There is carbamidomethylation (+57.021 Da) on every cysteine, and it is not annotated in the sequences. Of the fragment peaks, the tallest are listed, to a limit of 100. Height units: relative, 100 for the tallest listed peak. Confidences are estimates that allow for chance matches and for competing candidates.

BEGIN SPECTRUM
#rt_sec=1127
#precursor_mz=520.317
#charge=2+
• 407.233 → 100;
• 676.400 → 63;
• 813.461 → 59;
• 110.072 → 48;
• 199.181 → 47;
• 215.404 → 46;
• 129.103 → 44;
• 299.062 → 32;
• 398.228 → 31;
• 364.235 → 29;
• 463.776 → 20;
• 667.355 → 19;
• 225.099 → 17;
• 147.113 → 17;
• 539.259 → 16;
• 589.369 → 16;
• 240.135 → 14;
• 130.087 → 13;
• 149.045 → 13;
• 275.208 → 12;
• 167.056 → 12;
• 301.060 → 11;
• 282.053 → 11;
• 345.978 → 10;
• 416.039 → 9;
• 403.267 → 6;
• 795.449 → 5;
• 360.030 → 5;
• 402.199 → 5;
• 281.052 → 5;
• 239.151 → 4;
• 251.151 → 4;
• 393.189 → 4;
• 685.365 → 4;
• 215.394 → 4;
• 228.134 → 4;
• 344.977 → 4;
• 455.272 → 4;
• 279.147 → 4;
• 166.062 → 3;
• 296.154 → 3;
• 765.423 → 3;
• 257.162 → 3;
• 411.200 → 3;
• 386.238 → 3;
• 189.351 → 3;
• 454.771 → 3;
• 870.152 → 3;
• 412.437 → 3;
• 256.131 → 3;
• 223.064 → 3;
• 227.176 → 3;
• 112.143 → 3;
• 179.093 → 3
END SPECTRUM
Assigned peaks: 407.23 y7++, 676.40 y6, 813.46 y7, 110.07 immonium H, 199.18 a2, 129.10 y1-H2O, 398.23 y7-H2O++, 364.24 b3, 463.78 y8++, 225.10 int. HS, 147.11 y1, 589.37 y5, 130.09 y1-NH3, 275.21 y2, 403.27 y3, 795.45 y7-H2O, 402.20 int. SSVQ, 251.15 int. IH, 228.13 int. VQ, 765.42 b7, 257.16 int. QK, 411.20 int. HSSV, 386.24 y3-NH3, 454.77 y8-H2O++, 227.18 b2
Best hit: IIHSSVQKK
Certainty: confident, 99%
Formula: C46H82N14O13
Intensity explained: 68%

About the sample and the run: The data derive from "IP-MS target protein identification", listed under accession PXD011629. The peptides come from proteins digested with trypsin. Spectra were acquired by HCD fragmentation.